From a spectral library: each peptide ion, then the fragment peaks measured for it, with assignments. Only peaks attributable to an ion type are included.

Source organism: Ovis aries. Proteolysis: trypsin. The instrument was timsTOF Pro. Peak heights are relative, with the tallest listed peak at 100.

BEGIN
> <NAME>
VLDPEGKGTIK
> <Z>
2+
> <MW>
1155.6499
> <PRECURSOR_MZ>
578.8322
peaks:
328.19   12 "b3"
406.24   21 "y8-H2O^2"
415.24   80 "y8^2"
418.27   17 "y4"
464.25   14 "y9-NH3^2"
570.29   6 "int. PEGKGT"
585.38   8 "y6-H2O"
603.38   50 "y6"
611.30   10 "b6"
732.43   15 "y7"
829.48   100 "y8"
944.50   19 "y9"
END
Estimated confidence: 99%

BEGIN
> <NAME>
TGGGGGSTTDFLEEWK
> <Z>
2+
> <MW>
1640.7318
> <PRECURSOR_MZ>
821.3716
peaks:
316.17   11 "y2-NH3"
333.19   28 "y2"
369.15   39 "b6-H2O"
387.16   29 "b6"
456.18   22 "b7-H2O"
462.24   67 "y3"
474.20   27 "b7"
557.24   27 "b8-H2O"
573.26   26 "y4-H2O"
591.28   100 "y4"
704.36   31 "y5"
733.83   11 "y14-NH3^2"
742.35   29 "y14^2"
812.36   31 "precursor-H2O^2"
812.87   64 "precursor-NH3^2"
851.43   26 "y6"
938.39   18 "b11"
966.47   42 "y7"
1067.51   42 "y8"
1168.55   36 "y9"
1255.58   15 "y10"
1312.59   25 "y11"
1369.65   14 "y12"
1426.65   14 "y13"
END
Estimated confidence: 99%

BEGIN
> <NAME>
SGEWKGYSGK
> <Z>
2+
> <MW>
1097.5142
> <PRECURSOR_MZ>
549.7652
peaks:
274.10   14 "b3"
291.17   9 "y3"
404.71   19 "y7-NH3^2"
454.23   17 "y4"
468.73   12 "y8-H2O^2"
477.74   13 "y8^2"
493.25   12 "y5-H2O"
506.25   58 "y9^2"
511.25   100 "y5"
639.35   88 "y6"
825.43   37 "y7"
954.47   8 "y8"
END
Estimated confidence: 99%

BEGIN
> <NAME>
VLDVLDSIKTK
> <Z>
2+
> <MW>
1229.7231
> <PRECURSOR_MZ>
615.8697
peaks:
185.17   11 "a2"
328.19   91 "b3"
399.26   12 "a4"
402.74   14 "y7^2"
409.24   13 "b4-H2O"
427.26   17 "b4"
430.26   18 "int. SIKT"
443.21   8 "int. DVLD"
489.34   24 "y4"
557.32   11 "y10-H2O^2"
566.34   28 "y10^2"
576.37   91 "y5"
691.40   60 "y6"
804.49   100 "y7"
903.55   21 "y8"
1000.57   8 "y9-H2O"
1018.58   89 "y9"
1131.68   20 "y10"
END
Estimated confidence: 99%